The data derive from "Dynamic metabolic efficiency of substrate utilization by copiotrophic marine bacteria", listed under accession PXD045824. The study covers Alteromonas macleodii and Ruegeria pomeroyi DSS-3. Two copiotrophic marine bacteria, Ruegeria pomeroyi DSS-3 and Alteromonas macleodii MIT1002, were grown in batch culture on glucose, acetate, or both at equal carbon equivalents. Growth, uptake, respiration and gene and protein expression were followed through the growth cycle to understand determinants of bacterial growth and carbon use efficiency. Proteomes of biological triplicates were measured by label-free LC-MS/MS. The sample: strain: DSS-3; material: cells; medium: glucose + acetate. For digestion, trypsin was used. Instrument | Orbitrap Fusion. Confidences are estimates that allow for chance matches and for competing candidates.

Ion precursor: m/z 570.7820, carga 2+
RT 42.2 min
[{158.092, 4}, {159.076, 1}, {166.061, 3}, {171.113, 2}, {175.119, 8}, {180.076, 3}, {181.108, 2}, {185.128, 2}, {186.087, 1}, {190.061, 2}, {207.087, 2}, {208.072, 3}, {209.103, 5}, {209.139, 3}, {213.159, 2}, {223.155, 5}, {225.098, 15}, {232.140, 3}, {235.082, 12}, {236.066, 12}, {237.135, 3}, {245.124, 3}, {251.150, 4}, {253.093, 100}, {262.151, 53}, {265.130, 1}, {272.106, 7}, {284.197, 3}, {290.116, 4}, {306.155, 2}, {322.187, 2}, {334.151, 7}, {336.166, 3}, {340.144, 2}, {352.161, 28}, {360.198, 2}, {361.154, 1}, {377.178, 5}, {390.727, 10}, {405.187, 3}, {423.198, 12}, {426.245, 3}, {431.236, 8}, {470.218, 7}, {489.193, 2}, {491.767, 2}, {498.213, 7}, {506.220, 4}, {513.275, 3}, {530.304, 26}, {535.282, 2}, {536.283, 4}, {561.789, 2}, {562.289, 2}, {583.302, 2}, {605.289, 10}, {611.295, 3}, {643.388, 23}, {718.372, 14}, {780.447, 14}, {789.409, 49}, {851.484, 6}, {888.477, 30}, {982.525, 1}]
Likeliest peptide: DHVALVEDSR
Match confidence: 0.90
Modifications: none | Monoisotopic mass: 1139.5571 Da | Matched intensity: 67% | Source protein: Alanine--tRNA ligase (alaS, Q5LRU1) | Location: 517-526 | Measured neutral mass: 1139.549 Da
Fragment assignments:
158.092 y1-NH3
171.113 int VA
175.119 y1
185.128 int AL
209.139 int HV-CO
213.159 int LV
225.098 a2
235.082 b2-H2O
237.135 int HV
245.124 y2-NH3
253.093 b2
262.151 y2
284.197 int VAL
334.151 b3-H2O
352.161 b3
377.178 y3
405.187 b4-H2O
423.198 b4
489.193 y4-NH3
506.220 y4
513.275 y9++
536.283 b5
605.289 y5
718.372 y6
789.409 y7
888.477 y8